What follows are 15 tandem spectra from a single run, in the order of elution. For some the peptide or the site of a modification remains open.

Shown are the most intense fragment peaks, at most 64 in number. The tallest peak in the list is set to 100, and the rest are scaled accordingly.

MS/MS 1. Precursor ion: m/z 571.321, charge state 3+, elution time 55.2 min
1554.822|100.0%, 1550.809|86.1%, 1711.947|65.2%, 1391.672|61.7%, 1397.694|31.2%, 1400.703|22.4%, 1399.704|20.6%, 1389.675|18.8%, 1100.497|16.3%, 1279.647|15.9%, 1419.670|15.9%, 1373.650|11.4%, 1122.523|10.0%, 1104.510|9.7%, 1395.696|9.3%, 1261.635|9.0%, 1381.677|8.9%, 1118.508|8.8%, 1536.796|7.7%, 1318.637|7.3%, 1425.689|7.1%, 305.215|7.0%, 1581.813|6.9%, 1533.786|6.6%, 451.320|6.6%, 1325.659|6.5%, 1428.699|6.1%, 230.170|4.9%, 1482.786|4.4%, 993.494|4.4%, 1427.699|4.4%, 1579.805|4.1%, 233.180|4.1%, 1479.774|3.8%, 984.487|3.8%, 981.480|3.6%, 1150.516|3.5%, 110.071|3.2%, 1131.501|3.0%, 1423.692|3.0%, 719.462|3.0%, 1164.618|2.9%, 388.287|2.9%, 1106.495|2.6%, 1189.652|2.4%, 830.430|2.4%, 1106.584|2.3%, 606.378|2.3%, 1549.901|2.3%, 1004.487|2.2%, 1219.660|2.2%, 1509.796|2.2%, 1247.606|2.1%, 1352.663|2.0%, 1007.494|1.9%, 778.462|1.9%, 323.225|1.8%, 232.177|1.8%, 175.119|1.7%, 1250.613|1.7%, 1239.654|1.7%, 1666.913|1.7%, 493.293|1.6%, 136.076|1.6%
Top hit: (tmtpro)-STILYAGNDK(tmtpro) with a sodium ion in place of a proton (+21.982 Da); the site is not settled - 0.40
Explained peaks: y1 = 451.320; y5 = 830.430; y6 = 993.494; y7 = 1106.584; y8 = 1219.660; b2 = 493.293; b3 = 606.378; b4 = 719.462; b9 = 1261.635; parent = 1711.947; imm. Y = 136.076; whole tag = 305.215

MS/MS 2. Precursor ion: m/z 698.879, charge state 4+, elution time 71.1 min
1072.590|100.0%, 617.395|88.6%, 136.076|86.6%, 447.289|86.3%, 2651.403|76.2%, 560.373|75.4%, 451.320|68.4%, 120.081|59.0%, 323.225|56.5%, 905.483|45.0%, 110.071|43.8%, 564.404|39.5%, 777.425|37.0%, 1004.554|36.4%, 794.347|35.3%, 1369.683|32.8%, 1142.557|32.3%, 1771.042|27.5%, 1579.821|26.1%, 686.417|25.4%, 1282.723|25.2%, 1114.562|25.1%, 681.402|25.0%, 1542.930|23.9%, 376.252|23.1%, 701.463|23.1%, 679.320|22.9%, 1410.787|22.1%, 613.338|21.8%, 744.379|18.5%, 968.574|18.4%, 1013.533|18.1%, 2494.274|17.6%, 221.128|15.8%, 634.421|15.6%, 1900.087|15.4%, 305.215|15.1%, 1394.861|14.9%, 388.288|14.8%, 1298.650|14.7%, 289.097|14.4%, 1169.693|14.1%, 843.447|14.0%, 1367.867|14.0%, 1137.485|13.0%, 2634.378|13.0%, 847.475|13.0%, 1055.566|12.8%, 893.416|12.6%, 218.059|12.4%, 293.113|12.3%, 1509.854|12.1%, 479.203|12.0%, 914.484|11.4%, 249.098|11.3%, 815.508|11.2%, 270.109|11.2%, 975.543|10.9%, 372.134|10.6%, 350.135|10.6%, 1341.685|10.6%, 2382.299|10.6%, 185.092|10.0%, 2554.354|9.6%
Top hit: (tmtpro)-Q(-nh3)HK(tmtpro)PSIIFIDEVDSLC(cam)GSR - 0.35
Explained peaks: y4 = 479.203; y6 = 679.320; y7 = 794.347; y8 = 893.416; y10 = 1137.485; b5 = 1169.693; b8 = 1542.930; b10 = 1771.042; b11 = 1900.087; b3-NH3 = 968.574; imm. H = 110.071; imm. F = 120.081; whole tag = 305.215

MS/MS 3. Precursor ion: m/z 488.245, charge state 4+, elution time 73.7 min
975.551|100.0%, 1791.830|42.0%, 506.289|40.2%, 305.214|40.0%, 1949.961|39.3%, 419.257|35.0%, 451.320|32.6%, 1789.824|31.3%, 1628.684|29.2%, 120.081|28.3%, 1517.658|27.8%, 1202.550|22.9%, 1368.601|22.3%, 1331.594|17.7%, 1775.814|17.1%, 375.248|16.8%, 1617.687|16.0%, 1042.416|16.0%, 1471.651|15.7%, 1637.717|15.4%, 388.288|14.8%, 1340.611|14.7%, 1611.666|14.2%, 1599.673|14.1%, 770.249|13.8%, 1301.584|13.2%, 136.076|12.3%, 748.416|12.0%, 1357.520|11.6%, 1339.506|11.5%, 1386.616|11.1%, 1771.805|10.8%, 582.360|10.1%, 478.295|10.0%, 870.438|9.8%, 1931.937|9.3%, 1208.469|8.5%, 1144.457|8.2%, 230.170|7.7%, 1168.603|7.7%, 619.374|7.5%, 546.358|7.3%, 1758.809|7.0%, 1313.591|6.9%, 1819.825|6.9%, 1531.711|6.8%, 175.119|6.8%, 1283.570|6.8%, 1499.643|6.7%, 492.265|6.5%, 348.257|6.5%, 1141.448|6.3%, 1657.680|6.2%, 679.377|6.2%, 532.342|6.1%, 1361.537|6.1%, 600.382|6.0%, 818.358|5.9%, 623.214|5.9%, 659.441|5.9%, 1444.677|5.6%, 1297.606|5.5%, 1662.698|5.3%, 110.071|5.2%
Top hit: no reliable match

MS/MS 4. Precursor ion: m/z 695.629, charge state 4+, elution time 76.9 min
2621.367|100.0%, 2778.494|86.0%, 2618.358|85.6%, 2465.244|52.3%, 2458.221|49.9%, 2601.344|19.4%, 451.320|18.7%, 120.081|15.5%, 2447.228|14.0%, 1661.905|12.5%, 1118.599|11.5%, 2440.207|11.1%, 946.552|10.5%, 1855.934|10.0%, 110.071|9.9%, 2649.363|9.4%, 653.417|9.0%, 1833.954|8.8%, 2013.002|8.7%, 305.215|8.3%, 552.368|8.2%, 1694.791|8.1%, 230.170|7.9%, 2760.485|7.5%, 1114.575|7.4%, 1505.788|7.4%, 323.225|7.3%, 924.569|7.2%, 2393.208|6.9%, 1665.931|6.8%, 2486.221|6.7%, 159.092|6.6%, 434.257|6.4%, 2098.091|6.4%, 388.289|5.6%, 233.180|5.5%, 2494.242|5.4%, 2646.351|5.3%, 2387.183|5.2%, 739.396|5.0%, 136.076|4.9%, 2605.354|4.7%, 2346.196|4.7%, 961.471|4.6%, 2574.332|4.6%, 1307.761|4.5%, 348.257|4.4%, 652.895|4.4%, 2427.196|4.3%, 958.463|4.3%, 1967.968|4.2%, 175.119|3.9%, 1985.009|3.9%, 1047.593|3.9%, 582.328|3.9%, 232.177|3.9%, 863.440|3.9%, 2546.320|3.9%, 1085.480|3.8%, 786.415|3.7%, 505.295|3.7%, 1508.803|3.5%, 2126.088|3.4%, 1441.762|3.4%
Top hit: (tmtpro)-EAFSLFDK(tmtpro)DGDGTITTK(tmtpro) with a sodium ion in place of a proton (+21.982 Da) (unlocalised) - 0.90
Explained peaks: y1 = 451.320; y2 = 552.368; y3 = 653.417; y6 = 924.569; y8 = 1118.599; y10 = 1665.931; b1 = 434.257; b2 = 505.295; b4 = 739.396; b7 = 1114.575; b9 = 1661.905; b11 = 1855.934; imm. F = 120.081; whole tag = 305.215

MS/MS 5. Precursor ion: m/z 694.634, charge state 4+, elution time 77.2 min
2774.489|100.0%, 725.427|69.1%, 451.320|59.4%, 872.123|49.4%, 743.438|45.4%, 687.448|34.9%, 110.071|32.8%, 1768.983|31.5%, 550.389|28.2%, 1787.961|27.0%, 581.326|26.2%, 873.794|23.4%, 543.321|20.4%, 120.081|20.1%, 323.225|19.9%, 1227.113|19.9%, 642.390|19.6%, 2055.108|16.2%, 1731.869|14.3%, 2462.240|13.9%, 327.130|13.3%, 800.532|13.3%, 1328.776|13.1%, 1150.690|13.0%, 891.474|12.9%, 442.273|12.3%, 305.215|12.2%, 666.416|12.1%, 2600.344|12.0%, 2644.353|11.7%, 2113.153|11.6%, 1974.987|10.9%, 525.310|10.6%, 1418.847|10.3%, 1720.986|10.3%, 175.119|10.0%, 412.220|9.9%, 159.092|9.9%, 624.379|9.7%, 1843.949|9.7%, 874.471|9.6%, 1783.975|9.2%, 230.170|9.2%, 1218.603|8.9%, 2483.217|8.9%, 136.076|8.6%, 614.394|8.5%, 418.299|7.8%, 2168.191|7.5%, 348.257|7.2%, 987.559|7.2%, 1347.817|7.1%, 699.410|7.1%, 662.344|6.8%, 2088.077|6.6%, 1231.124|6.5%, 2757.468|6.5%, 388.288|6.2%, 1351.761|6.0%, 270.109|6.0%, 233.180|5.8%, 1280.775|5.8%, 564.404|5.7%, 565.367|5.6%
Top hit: (tmtpro)-HTVTMIPGDGIGPELMLHVK(tmtpro) + a sodium ion in place of a proton (+21.982 Da) (site open) - 0.90
Explained peaks: y1 = 451.320; y2 = 550.389; y3 = 687.448; y4 = 800.532; b1 = 442.273; b2 = 543.321; b3 = 642.390; b4 = 743.438; b5 = 874.471; b6 = 987.559; b14 = 1731.869; b2-H2O = 525.310; b3-H2O = 624.379; b4-H2O = 725.427; a3 = 614.394; int. PGD = 270.109; int. PGDG = 327.130; imm. H = 110.071; whole tag = 305.215

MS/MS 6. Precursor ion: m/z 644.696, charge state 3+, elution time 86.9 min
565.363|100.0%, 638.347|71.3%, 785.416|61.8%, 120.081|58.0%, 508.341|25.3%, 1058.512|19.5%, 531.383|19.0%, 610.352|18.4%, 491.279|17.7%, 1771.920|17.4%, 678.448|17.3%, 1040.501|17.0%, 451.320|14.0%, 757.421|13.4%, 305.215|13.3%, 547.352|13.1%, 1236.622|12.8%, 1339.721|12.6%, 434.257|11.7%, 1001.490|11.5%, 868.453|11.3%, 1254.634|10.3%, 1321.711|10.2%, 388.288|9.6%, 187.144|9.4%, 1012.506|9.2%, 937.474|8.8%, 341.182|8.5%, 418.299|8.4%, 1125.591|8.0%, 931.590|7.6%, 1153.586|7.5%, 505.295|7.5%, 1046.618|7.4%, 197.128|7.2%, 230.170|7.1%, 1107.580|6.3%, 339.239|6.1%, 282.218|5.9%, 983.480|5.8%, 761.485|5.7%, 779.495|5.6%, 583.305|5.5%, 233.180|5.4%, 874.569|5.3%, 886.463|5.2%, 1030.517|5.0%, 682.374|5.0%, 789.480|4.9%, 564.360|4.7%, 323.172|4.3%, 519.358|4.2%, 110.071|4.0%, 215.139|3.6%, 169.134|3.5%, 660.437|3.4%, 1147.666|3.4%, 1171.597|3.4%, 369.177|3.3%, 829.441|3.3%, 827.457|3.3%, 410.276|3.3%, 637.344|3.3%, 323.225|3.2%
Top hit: (tmtpro)-EGFFTN(-nh3)GLTLGGK(tmtpro) - 0.75
Explained peaks: y1 = 451.320; y2 = 508.341; y3 = 565.363; y4 = 678.448; y5 = 779.495; y8 = 1046.618; y9 = 1147.666; b1 = 434.257; b2 = 491.279; b3 = 638.347; b4 = 785.416; b5 = 886.463; b6 = 983.480; b7 = 1040.501; b8 = 1153.586; b9 = 1254.634; y3-H2O = 547.352; y4-H2O = 660.437; y5-H2O = 761.485; y6-H2O = 874.569; y7-H2O = 931.590; b5-H2O = 868.453; b9-H2O = 1236.622; a3 = 610.352; a4 = 757.421; a7 = 1012.506; a8 = 1125.591; int. LT-CO = 187.144; int. LT-H2O = 197.128; int. LT = 215.139; int. TN(-nh3)GL = 369.177; imm. F = 120.081; whole tag = 305.215

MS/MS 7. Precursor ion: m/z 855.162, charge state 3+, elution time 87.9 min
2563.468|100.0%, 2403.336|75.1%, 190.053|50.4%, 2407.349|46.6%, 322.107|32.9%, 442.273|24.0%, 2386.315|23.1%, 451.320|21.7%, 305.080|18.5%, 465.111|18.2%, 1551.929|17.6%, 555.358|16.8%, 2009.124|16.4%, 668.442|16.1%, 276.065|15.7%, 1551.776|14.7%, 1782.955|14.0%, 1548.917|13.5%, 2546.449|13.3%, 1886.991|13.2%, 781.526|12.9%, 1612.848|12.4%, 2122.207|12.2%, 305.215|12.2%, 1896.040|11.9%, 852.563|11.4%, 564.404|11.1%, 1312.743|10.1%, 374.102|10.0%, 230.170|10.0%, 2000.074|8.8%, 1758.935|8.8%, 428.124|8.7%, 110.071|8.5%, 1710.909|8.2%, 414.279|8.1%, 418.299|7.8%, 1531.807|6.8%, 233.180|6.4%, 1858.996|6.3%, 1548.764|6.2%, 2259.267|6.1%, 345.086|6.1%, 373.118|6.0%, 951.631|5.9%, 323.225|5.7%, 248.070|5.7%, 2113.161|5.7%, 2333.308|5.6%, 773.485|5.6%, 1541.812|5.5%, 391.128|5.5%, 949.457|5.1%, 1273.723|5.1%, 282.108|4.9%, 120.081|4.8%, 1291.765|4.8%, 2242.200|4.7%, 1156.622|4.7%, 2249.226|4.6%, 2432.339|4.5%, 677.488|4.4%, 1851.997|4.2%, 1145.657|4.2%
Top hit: (tmtpro)-HILLAVANDEELNQLLK(tmtpro) and a sodium ion in place of a proton (+21.982 Da), position not fixed by the fragments - 0.90
Explained peaks: y1 = 451.320; y2 = 564.404; y3 = 677.488; y8 = 1312.743; y10 = 1541.812; y11 = 1612.848; y13 = 1782.955; y14 = 1896.040; y15 = 2009.124; y16 = 2122.207; b1 = 442.273; b2 = 555.358; b3 = 668.442; b4 = 781.526; b5 = 852.563; b6 = 951.631; b11 = 1531.807; b13 = 1758.935; b14 = 1886.991; b15 = 2000.074; b16 = 2113.161; a1 = 414.279; a14 = 1858.996; parent = 2563.468; imm. H = 110.071; whole tag = 305.215

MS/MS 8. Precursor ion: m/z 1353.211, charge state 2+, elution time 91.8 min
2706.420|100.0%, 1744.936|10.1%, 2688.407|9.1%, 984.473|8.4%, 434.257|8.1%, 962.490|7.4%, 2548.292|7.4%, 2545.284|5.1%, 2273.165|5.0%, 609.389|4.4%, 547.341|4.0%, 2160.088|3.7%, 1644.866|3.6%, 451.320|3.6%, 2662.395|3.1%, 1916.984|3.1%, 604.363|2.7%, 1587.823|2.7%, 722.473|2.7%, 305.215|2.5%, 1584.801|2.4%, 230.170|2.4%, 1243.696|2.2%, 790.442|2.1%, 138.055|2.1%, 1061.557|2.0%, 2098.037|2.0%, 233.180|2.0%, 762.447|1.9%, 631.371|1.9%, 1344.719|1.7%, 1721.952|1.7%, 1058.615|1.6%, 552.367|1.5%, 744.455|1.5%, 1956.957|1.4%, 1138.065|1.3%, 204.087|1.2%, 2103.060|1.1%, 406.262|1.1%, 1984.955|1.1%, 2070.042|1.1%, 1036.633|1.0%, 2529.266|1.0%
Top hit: no reliable match

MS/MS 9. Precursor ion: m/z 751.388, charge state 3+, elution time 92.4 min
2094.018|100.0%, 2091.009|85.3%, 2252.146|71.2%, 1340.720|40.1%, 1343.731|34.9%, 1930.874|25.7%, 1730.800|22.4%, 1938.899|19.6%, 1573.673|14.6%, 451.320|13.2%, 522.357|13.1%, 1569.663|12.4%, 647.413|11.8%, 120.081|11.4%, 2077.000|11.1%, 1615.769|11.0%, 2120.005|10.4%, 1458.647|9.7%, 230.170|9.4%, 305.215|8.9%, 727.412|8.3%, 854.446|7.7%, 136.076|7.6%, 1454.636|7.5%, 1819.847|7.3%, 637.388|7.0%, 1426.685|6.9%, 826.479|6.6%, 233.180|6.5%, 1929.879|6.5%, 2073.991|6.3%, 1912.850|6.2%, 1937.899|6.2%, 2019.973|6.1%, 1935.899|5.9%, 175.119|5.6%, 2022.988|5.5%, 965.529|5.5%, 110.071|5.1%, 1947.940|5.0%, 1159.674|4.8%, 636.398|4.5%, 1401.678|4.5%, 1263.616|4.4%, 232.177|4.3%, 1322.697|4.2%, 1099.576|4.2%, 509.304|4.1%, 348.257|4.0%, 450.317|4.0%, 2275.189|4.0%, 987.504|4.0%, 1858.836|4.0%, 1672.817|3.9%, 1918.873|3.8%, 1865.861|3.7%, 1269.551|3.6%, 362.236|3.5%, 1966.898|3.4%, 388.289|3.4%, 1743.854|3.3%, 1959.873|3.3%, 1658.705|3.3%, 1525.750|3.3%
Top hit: (tmtpro)-GFAFVYFENVDDAK(tmtpro) with a sodium ion in place of a proton (+21.982 Da); the site is not settled - 0.90
Explained peaks: y1 = 451.320; y2 = 522.357; y3 = 637.388; y6 = 987.504; y8 = 1263.616; y9 = 1426.685; y10 = 1525.750; y11 = 1672.817; y12 = 1743.854; b1 = 362.236; b2 = 509.304; b4 = 727.412; b5 = 826.479; b11 = 1615.769; b12 = 1730.800; parent = 2252.146; imm. F = 120.081; imm. Y = 136.076; whole tag = 305.215

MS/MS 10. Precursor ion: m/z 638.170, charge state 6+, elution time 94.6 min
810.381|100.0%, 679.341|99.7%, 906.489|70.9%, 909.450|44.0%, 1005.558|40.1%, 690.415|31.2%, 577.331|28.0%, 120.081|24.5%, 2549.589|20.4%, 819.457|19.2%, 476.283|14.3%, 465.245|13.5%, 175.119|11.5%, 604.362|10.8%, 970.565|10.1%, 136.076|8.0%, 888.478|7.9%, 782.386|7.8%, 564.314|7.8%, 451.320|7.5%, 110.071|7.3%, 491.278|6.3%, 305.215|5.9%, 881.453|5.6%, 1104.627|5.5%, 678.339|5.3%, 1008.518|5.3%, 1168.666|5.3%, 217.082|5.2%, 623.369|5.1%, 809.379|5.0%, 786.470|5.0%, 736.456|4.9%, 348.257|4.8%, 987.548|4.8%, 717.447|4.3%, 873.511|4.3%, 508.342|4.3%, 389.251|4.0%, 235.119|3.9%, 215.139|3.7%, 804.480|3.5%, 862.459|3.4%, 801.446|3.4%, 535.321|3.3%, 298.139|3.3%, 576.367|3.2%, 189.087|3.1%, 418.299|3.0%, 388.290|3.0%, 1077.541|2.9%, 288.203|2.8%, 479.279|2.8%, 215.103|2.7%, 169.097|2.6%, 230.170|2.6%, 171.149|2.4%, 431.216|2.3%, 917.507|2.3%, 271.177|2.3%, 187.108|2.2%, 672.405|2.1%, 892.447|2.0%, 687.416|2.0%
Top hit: (tmtpro)-EGLLSMANAGPNTN(deam)GSQFFITTVPTPHLDGK(tmtpro) - 0.60; else (tmtpro)-EGLLSMAN(deam)AGPNTNGSQFFITTVPTPHLDGK(tmtpro) - 0.15; else (tmtpro)-EGLLSMANAGPN(deam)TNGSQFFITTVPTPHLDGK(tmtpro) - 0.10
Explained peaks (first sequence): y1 = 451.320; y2 = 508.342; y3 = 623.369; y4 = 736.456; y5 = 873.511; y6 = 970.565; y8 = 1168.666; y13³⁺ = 577.331; b2 = 491.278; b3 = 604.362; b4 = 717.447; b5 = 804.480; b5-H2O = 786.470; b6-H2O = 917.507; a3 = 576.367; imm. H = 110.071; imm. F = 120.081; whole tag = 305.215

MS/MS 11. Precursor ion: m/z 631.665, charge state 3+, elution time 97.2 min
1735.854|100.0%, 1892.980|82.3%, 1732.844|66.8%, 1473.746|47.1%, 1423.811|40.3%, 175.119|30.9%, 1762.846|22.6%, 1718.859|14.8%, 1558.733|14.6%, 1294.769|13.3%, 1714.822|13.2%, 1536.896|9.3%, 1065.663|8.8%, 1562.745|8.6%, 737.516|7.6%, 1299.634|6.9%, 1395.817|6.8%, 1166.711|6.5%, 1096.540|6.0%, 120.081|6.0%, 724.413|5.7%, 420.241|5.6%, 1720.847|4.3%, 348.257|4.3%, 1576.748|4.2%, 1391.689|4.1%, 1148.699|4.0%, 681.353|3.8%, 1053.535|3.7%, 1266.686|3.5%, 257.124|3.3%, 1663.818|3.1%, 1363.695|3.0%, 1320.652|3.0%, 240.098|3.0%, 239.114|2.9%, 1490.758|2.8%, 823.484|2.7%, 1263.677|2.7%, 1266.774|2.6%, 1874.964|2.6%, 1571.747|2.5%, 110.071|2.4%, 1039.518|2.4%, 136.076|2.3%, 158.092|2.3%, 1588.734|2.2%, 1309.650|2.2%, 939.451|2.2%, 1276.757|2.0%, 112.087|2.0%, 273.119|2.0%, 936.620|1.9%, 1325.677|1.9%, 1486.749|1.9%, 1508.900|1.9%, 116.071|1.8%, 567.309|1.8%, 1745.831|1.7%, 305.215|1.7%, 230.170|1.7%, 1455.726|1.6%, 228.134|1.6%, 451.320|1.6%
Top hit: unassigned

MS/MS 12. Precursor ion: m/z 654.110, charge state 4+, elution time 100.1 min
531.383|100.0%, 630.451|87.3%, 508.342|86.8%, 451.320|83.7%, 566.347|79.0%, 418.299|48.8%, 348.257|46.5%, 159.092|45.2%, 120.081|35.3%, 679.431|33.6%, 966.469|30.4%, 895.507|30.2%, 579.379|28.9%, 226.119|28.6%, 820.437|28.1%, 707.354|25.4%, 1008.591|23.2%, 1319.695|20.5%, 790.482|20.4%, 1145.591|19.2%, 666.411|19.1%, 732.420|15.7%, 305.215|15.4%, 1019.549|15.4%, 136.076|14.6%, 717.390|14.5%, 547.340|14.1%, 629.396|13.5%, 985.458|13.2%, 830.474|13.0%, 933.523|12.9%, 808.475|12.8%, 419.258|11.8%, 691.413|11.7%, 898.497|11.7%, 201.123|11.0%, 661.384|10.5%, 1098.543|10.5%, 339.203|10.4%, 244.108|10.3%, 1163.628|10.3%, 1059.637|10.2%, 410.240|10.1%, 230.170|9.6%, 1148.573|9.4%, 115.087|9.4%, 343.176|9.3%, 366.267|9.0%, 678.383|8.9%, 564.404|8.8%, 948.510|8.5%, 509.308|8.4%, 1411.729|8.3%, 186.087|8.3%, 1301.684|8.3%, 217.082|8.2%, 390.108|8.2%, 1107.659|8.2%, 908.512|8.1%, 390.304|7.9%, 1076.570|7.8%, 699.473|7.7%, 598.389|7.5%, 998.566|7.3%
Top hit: (tmtpro)-ILVC(cam)GGDGSVGWVLSEIDK(tmtpro) picked at isotope +1 - 0.99
Theoretical neutral mass: 2611.4177 Da
Bonds covered: 14 of 18
Order not fixed by the main ion series: G5-D7, S9-G11
Explained peaks: y1 = 451.320; y2 = 566.347; y3 = 679.431; y4 = 808.475; y5 = 895.507; y6 = 1008.591; y7 = 1107.659; b1 = 418.299; b2 = 531.383; b3 = 630.451; b4 = 790.482; b7 = 1019.549; b8 = 1076.570; b11 = 1319.695; b9-H2O = 1145.591; b11-H2O = 1301.684; a1 = 390.304; int. LS = 201.123; int. SE = 217.082; int. GW = 244.108; int. VGW = 343.176; int. C(cam)GGD = 390.108; imm. W = 159.092; whole tag = 305.215

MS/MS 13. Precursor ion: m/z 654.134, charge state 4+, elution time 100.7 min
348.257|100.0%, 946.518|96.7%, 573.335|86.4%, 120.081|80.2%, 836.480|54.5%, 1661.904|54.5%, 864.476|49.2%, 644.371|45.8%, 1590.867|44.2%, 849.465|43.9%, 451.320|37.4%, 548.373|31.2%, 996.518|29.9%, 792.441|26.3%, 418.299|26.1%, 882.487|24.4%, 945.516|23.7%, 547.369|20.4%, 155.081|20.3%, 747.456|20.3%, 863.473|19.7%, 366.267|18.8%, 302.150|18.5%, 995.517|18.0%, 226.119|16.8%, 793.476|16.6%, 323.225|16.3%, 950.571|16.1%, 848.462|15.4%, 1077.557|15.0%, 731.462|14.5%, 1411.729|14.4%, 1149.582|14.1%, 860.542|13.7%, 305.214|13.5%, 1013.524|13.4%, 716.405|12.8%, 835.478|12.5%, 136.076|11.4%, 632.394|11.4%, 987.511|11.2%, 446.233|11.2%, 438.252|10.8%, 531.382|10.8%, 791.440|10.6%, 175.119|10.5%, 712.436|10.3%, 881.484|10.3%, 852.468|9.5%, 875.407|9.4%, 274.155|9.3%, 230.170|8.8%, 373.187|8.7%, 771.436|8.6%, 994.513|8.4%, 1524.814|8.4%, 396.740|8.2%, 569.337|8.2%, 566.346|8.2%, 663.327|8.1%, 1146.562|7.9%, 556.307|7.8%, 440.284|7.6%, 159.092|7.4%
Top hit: (tmtpro)-LLDLENIQIPDAPPPIPK(tmtpro) with a sodium ion in place of a proton (+21.982 Da); the site is not settled - 0.30; else (tmtpro)-LSSAPRLHEQRVQDIQK(tmtpro) - 0.05
The evidence is split between these peptides.
Explained peaks (first sequence): y1 = 451.320; y2 = 548.373; b1 = 418.299; b2 = 531.382; b11 = 1590.867; b12 = 1661.904; whole tag = 305.214

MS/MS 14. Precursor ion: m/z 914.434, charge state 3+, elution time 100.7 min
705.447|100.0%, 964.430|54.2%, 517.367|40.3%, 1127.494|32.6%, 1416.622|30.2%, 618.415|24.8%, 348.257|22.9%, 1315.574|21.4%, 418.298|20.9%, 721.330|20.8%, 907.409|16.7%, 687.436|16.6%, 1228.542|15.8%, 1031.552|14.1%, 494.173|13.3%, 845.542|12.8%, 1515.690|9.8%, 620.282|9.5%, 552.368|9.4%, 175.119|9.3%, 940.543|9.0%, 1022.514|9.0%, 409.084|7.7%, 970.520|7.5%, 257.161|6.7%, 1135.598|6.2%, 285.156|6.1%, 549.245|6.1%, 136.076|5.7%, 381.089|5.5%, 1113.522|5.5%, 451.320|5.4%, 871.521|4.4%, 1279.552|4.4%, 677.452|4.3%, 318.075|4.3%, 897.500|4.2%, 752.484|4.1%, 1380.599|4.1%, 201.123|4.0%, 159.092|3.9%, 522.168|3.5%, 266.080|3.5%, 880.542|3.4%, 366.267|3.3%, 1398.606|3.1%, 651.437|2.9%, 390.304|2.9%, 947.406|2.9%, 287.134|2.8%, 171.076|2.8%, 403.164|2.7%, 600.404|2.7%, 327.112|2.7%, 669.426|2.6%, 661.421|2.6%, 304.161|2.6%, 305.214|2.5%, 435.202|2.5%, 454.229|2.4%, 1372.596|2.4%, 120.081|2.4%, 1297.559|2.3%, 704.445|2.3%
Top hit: (tmtpro)-LVTSPC(cam)C(triox)IVTSTYGWTANMER - 0.90
Theoretical neutral mass: 2740.2831 Da
Bonds covered: 18 of 20
Order not fixed by the main ion series: P5-C7
Explained peaks: y1 = 175.119; y2 = 304.161; y3 = 435.202; y4 = 549.245; y5 = 620.282; y6 = 721.330; y7 = 907.409; y8 = 964.430; y9 = 1127.494; y10 = 1228.542; y11 = 1315.574; y12 = 1416.622; y13 = 1515.690; b1 = 418.298; b2 = 517.367; b3 = 618.415; b4 = 705.447; b7 = 1113.522; y2-NH3 = 287.134; y8-NH3 = 947.406; y11-H2O = 1297.559; y12-H2O = 1398.606; b3-H2O = 600.404; b4-H2O = 687.436; a1 = 390.304; a4 = 677.452; int. VT = 201.123; int. PC(cam)C(triox) = 409.084; int. PC(cam)C(triox)I = 522.168; imm. Y = 136.076; imm. W = 159.092; whole tag = 305.214

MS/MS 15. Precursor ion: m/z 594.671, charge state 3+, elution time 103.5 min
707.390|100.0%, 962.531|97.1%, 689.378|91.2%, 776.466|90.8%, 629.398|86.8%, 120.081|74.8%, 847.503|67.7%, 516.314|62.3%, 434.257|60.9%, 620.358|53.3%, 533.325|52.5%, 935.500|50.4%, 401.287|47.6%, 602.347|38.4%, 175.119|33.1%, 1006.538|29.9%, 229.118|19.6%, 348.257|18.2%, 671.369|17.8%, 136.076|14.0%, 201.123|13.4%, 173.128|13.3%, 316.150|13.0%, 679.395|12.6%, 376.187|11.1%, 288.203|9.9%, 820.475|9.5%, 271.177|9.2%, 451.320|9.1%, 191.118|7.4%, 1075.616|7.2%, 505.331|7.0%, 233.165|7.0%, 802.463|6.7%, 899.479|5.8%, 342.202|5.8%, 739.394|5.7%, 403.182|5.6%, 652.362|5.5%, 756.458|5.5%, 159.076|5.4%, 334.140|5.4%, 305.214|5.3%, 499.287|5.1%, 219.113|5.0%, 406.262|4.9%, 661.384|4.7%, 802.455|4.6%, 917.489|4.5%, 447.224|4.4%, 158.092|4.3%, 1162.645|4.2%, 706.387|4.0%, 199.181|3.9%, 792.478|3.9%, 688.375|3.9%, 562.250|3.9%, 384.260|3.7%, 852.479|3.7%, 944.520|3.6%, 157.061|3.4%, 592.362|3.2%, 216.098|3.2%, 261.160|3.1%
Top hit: (tmtpro)-EVSSLDAFLDLIR - 0.99
Theoretical neutral mass: 1780.9896 Da
Bonds covered: 12 of 12
Order not fixed by the main ion series: none
Explained peaks: y1 = 175.119; y2 = 288.203; y3 = 401.287; y4 = 516.314; y5 = 629.398; y6 = 776.466; y7 = 847.503; y8 = 962.531; y9 = 1075.616; y10 = 1162.645; b1 = 434.257; b2 = 533.325; b3 = 620.358; b4 = 707.390; b5 = 820.475; b6 = 935.500; b7 = 1006.538; y1-NH3 = 158.092; y2-NH3 = 271.177; y3-NH3 = 384.260; y4-NH3 = 499.287; y8-H2O = 944.520; b3-H2O = 602.347; b4-H2O = 689.378; b5-H2O = 802.463; b6-H2O = 917.489; a1 = 406.262; a2 = 505.331; a3 = 592.362; a4 = 679.395; a5 = 792.478; int. SL-CO = 173.128; int. AF-CO = 191.118; int. SL = 201.123; int. AF = 219.113; int. LD = 229.118; int. FL-CO = 233.165; int. FL = 261.160; int. SLD = 316.150; int. DAF = 334.140; int. LDL = 342.202; int. FLD = 376.187; int. SSLD = 403.182; int. LDAF = 447.224; imm. F = 120.081; whole tag = 305.214

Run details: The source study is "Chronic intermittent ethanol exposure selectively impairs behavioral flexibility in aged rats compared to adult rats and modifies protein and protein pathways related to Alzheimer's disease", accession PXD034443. This sample is of Rattus norvegicus origin. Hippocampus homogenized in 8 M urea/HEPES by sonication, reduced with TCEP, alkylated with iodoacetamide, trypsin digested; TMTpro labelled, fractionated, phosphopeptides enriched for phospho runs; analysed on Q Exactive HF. The sample: material: hippocampus; time: aged (70 weeks old at start); tmt mix: ethanol gavage and water gavage rats; fraction: 8. Protease: trypsin. Instrument | Q Exactive HF.